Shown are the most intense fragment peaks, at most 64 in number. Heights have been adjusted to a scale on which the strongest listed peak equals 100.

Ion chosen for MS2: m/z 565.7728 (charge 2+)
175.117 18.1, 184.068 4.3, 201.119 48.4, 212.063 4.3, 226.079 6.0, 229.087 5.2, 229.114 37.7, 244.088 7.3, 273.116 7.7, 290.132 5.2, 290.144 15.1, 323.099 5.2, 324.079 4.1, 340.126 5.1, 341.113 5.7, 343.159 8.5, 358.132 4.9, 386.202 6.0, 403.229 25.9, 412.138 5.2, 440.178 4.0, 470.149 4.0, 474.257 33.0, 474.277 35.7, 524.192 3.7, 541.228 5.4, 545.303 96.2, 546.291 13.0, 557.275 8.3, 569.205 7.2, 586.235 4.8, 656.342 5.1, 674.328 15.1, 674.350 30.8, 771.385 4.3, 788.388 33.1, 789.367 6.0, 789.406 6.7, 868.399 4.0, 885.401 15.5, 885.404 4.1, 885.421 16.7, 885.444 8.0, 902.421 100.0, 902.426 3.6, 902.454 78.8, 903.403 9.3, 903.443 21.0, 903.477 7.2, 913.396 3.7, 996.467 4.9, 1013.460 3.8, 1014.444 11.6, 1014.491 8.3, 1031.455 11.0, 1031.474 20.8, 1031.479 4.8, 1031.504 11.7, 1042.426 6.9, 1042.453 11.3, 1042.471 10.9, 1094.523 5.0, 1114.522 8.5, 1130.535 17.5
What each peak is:
  175.117 y_1 +R
  290.144 y_2 +D
  403.229 y_3 +L
  545.303 y_5 +AA
  674.350 y_6 +E
  788.388 y_7 +N
  902.426 y_8 +N
  1031.474 y_9 +E
  229.114 b_2 +VE
  343.159 b_3 +N
  273.116 y_2-NH3
  386.202 y_3-NH3
  656.342 y_6-H2O
  885.404 y_8-NH3
  1013.460 y_9-H2O
  1014.444 y_9-NH3
  440.178 b_4-NH3
  1130.535 precursor
  340.126 int ENN-H2O
  358.132 int ENN
What it could be:
- VENNEAALDR (near certain, 99%)
Modified residues: none
Molecular formula: C45H75N15O19
Monoisotopic mass: 1129.5364 Da
Precursor mass error: -4.7 ppm
Intensity explained: 38%
Bonds covered: 8 of 9
Residues whose order the peaks leave open: none

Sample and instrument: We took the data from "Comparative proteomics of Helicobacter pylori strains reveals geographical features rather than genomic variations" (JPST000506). Bacterial cell lysates digested with trypsin, with phosphopeptide analysis; LC-MS/MS on Q Exactive and TripleTOF 5600 instruments. Recorded for this sample: organism: Helicobacter pylori. Protein cleavage by trypsin.